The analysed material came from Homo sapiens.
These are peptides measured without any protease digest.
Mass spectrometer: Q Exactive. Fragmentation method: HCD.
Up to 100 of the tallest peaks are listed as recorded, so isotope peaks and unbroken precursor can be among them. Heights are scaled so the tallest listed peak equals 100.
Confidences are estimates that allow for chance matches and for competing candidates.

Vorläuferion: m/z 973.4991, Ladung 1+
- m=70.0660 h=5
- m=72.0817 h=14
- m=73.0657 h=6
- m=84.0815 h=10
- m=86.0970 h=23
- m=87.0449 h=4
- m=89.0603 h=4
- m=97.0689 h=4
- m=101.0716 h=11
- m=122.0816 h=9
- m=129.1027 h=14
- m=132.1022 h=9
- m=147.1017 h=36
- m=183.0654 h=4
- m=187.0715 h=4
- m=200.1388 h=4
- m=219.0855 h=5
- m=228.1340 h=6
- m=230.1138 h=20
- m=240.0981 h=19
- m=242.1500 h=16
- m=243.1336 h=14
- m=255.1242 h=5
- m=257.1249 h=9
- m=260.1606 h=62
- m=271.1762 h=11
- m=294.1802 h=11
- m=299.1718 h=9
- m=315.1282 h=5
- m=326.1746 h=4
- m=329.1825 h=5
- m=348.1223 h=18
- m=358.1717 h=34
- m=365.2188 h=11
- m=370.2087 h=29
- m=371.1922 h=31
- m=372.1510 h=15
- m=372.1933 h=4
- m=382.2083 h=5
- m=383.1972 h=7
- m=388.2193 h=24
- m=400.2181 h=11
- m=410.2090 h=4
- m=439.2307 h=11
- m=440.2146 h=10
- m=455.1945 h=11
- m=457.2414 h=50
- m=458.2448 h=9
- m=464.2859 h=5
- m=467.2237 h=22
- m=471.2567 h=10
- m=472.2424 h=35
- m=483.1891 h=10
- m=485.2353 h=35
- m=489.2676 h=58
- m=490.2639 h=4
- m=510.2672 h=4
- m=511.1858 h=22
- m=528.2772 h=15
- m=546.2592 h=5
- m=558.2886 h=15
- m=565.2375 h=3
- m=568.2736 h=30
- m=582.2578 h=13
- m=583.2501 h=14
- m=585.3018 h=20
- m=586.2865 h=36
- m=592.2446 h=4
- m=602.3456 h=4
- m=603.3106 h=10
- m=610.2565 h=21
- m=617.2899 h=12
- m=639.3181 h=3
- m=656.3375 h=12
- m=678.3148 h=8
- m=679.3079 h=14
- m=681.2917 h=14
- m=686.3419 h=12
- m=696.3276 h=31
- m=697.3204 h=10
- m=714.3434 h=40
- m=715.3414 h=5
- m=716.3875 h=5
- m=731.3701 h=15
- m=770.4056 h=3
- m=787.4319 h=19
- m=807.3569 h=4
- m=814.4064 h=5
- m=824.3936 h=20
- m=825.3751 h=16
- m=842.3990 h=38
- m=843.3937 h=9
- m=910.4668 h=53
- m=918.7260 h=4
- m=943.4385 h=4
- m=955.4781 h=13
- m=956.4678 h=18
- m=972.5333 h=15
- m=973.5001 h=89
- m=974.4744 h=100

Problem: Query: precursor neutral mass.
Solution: Take the m/z, subtract 1.00728, multiply what remains by 1, and you get 972.492 Da.

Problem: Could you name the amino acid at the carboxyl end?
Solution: L/I (leucine or isoleucine).

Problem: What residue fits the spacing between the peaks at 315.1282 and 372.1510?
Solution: The observed gap, 57.0228, agrees with the residue mass of glycine (G), 57.0215.

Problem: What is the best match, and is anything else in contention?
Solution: GEAGGITQQI
ID confidence: confident

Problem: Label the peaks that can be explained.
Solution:
imm. L/I: 86.0970
imm. Q: 101.0716
y1: 132.1022
b2: 187.0715
internal GGI: 228.1340
a3: 230.1138
y2-H2O: 242.1500
y2: 260.1606
internal AGGI: 299.1718
b4: 315.1282
internal GGIT: 329.1825
internal TQQ: 358.1717
y3-H2O: 370.2087
b5: 372.1510
y3: 388.2193
internal GITQ: 400.2181
a6: 457.2414
a6 M+1: 458.2448
b6-H2O: 467.2237
y4-H2O: 471.2567
b6: 485.2353
y4: 489.2676
a7: 558.2886
b7-H2O: 568.2736
b7: 586.2865
y5: 602.3456
b8-H2O: 696.3276
b8-NH3: 697.3204
b8: 714.3434
b8 M+1: 715.3414
y7: 716.3875
y8-NH3: 770.4056
y8: 787.4319
a9: 814.4064
b9-H2O: 824.3936
b9-NH3: 825.3751
b9: 842.3990
precursor-H2O: 955.4781
precursor-NH3: 956.4678
precursor: 973.5001

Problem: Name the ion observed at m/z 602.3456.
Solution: Peak at m/z 602.3456, assigned y5: the last 5 residues (ITQQI), charge 1+.

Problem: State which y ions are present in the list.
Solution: y1, y2, y3, y4, y5, y7 and y8.

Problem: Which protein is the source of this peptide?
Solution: Eukaryotic translation initiation factor 5B (EIF5B, O60841), residues 659 to 668.